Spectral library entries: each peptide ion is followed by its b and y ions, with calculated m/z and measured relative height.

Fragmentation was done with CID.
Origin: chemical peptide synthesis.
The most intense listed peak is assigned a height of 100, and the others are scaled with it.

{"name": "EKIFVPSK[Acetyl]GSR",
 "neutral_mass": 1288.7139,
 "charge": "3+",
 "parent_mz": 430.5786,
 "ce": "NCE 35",
 "peaks": [[337.185, 100, "y(6)++"], [617.366, 21, "b(5)"], [319.172, 16, "y(3)"], [673.363, 14, "y(6)"], [386.719, 10, "y(7)++"], [486.282, 8, "b(8)++"], [518.297, 6, "b(4)"], [309.186, 5, "b(5)++"], [357.713, 5, "b(6)++"], [489.278, 5, "y(4)"], [576.310, 5, "y(5)"], [371.229, 4, "b(3)"], [401.229, 4, "b(7)++"], [516.795, 4, "y(9)++"], [245.143, 2, "y(4)++"], [258.145, 2, "b(2)"], [460.253, 2, "y(8)++"], [514.792, 2, "b(9)++"], [558.308, 2, "b(10)++"], [580.843, 2, "y(10)++"], [175.119, 1, "y(1)"]]}

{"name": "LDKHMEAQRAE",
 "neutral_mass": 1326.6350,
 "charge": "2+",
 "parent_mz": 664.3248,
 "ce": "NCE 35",
 "peaks": [[550.269, 100, "y(9)++"], [486.222, 94, "y(8)++"], [971.436, 89, "y(8)"], [834.377, 70, "y(7)"], [703.337, 35, "y(6)"], [574.294, 24, "y(5)"], [590.798, 21, "b(10)++"], [555.280, 20, "b(9)++"], [625.313, 18, "b(5)"], [607.783, 14, "y(10)++"], [754.355, 13, "b(6)"], [477.229, 10, "b(8)++"], [503.257, 8, "y(4)"], [375.199, 7, "y(3)"], [825.392, 6, "b(7)"], [953.451, 6, "b(8)"], [357.213, 4, "b(3)"], [494.272, 3, "b(4)"]]}

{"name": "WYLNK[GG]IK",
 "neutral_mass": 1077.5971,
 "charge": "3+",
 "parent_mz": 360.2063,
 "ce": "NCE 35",
 "peaks": [[260.197, 100, "y(2)"], [446.766, 91, "y(6)++"], [502.335, 65, "y(3)"], [147.113, 64, "y(1)"], [365.235, 36, "y(5)++"], [130.602, 30, "y(2)++"], [463.234, 29, "b(3)"], [616.378, 26, "y(4)"], [350.150, 25, "b(2)"], [410.211, 18, "b(5)++"], [308.692, 17, "y(4)++"], [251.671, 13, "y(3)++"], [466.753, 12, "b(6)++"], [577.277, 12, "b(4)"], [819.415, 2, "b(5)"], [729.462, 1, "y(5)"]]}

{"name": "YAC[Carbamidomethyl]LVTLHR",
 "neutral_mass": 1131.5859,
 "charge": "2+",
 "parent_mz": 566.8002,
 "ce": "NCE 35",
 "peaks": [[526.310, 100, "y(4)"], [449.750, 93, "y(7)++"], [625.378, 90, "y(5)"], [738.462, 57, "y(6)"], [395.138, 48, "b(3)"], [898.493, 38, "y(7)"], [485.269, 29, "y(8)++"], [425.262, 23, "y(3)"], [508.222, 23, "b(4)"], [312.178, 21, "y(2)"], [607.291, 19, "b(5)"], [958.482, 19, "b(8)"], [235.108, 9, "b(2)"], [175.119, 8, "y(1)"], [708.339, 5, "b(6)"], [821.423, 4, "b(7)"], [969.530, 4, "y(8)"], [313.193, 3, "y(5)++"]]}